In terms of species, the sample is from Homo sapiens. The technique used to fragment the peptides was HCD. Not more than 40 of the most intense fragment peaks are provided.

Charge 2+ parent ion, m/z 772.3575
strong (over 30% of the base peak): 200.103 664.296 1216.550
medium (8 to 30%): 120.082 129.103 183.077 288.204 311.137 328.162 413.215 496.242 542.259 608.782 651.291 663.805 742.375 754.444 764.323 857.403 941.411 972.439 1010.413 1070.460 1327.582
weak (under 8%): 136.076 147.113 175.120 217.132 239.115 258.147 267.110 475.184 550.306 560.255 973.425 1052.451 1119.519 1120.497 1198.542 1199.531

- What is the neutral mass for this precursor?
  Computed: 1542.700 Da. Method: (m/z − 1.00728) × 2.

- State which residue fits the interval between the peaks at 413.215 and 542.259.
  For a gap of 129.044, the match is glutamate (E), with residue mass 129.043.

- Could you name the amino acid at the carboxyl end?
  K, lysine.

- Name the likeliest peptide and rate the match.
  1) AQQPFDDSLEHEK: 99%

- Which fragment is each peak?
  - y10, 1216.550
- b2, 200.103
- y11-NH3²⁺, 664.296
- b2-NH3, 183.077
- b3, 328.162
- y3, 413.215
- y11-H2O²⁺, 663.805
- y1-H2O, 129.103
- y11-NH3, 1327.582
- y8, 972.439
- y6, 742.375
- y7, 857.403
- y10²⁺, 608.782
- b3-NH3, 311.137
- y4, 542.259
- immonium F, 120.082
- y10-H2O, 1198.542
- EH internal, 267.110
- y1, 147.113
- y10-NH3, 1199.531
- PFDD internal, 475.184
- EH-CO internal, 239.115
- y2-H2O, 258.147
- y9²⁺, 560.255

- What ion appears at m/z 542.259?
  m/z 542.259 is assigned as y4, that is, the last 4 residues (EHEK), charge 1+.

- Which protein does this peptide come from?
  Mitogen-activated protein kinase 13 (MAPK13, O15264), residues 320 to 332.

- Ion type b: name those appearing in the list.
  b2 and b3.

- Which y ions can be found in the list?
  y1, y3, y4, y6, y7, y8, y9 and y10.